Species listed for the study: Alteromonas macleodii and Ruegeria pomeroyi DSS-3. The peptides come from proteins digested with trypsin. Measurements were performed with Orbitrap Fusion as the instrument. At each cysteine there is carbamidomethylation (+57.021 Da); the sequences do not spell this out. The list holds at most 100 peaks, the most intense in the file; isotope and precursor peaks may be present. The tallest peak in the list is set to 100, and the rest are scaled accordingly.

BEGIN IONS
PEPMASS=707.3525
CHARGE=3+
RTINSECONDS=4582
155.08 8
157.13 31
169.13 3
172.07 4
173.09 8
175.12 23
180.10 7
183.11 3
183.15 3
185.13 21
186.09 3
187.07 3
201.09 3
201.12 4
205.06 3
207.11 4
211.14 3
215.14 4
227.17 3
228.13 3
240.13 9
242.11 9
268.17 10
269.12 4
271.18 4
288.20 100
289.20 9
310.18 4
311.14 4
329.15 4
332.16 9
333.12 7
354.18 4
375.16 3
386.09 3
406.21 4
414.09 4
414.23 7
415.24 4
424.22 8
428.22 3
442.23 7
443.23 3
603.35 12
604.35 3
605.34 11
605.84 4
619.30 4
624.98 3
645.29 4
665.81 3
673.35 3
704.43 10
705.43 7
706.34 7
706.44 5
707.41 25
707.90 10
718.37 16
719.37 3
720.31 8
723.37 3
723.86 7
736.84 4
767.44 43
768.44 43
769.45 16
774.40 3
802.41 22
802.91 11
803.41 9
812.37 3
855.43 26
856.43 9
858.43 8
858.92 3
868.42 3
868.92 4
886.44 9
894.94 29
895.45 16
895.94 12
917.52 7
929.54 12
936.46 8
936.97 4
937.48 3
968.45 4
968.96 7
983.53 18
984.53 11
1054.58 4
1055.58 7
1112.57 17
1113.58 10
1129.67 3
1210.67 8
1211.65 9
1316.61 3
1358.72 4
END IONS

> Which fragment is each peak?
ion	m/z
y1 +R	175.12
y2 +L	288.20
y5 +LSD	603.35
y6 +D	718.37
y7 +H	855.43
y7++	428.22
y8 +K	983.53
y9 +E	1112.57
y10 +V	1211.65
y11 +F	1358.72
y12++ +S	723.37
y14++ +GT	802.41
y16++ +GQ	894.94
y17++ +M(+15.99)	968.45
b2 +AL	185.13
b3 +M(+15.99)	332.16
y2-NH3	271.18
y16-NH3++	886.44
y17-CH4SO++	936.46
b3-CH4SO	268.17
a2	157.13
internal-LS-H2O	183.11
internal-GQ	186.09
internal-LS	201.12
internal-M(+15.99)G	205.06
internal-M(+15.99)GQ	333.12
y2 isotope	289.20
y5 isotope	604.35
y6 isotope	719.37
y14++ isotope	802.91
y14++ 2nd isotope	803.41
y7 isotope	856.43
y16++ isotope	895.45
y16++ 2nd isotope	895.94
y17++ isotope	968.96
y8 isotope	984.53
y9 isotope	1113.58

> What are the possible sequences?
ALM(+15.99)GQGTSFVEKHDLSDLR
Certainty: very high, 99%
Competing matches: none close

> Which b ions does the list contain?
b2 and b3.

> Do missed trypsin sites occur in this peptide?
1 (after K12).

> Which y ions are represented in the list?
y1, y2, y5, y6, y7, y8, y9, y10, y11, y12, y14, y16 and y17.